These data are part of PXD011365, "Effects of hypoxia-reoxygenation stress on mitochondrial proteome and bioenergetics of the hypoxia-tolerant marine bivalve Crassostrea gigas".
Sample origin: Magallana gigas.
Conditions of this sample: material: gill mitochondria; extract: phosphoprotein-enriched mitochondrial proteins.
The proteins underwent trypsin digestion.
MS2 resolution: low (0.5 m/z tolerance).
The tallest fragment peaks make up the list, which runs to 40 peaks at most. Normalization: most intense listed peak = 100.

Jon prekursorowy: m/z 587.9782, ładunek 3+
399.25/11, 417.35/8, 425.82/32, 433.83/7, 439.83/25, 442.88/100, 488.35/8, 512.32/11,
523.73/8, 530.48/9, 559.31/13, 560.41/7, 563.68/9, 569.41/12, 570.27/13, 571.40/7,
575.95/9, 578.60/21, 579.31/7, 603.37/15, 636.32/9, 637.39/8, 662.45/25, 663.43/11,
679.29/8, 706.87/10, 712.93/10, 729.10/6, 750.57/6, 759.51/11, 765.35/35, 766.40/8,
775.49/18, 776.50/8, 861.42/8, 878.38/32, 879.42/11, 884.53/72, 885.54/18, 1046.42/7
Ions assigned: {"442.88": "y8^2+", "884.53": "y8", "765.35": "b6", "878.38": "b7", "439.83": "b7^2+", "885.54": "y8 13C", "603.37": "y5", "879.42": "b7 13C", "759.51": "y13^2+", "766.40": "b6 13C", "488.35": "y4", "523.73": "b9^2+", "1046.42": "b9", "433.83": "y8-H2O^2+", "729.10": "b13-H2O^2+", "750.57": "y13-H2O^2+"}
Shortlist:
1. IMYDQNIPALDSILR	high, 90%
Chemical formula: C78H128N20O24S; Calculated mass: 1760.9131 Da; Intensity explained: 56%; Cleavages seen: 6 of 14; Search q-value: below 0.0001; Organism: Magallana gigas